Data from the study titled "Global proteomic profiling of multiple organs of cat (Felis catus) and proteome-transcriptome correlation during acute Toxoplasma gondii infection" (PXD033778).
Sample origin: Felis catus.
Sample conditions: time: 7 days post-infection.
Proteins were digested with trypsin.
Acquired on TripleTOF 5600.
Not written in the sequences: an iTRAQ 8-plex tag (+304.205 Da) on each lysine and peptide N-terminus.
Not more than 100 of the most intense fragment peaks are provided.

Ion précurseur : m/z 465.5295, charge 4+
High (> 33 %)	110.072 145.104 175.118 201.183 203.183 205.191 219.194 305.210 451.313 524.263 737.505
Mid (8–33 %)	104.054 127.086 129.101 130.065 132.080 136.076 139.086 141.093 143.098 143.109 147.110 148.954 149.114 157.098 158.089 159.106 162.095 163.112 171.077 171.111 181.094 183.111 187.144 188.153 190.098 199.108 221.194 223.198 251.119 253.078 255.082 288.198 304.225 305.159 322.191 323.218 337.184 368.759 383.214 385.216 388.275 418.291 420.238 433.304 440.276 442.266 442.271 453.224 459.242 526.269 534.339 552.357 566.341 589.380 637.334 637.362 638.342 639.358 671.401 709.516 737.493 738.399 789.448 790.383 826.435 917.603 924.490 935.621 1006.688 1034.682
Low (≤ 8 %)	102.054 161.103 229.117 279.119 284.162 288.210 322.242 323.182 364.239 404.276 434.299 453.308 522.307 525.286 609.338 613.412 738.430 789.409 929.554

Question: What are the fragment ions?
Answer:
- 104.054: immonium M
- 175.118: y1+
- 305.159: y2-NH3+
- 305.210: cleaved tag
- 322.191: y2+
- 453.224: y3+
- 524.263: y4+
- 552.357: b5-H2O++
- 709.516: a1+
- 737.505: b1+
- 738.399: y6+
- 917.603: b3-H2O+
- 924.490: y8+
- 935.621: b3+
- 1006.688: a4+
- 1034.682: b4+

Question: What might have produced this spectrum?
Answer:
  KPTVSTLAMFR, 0.99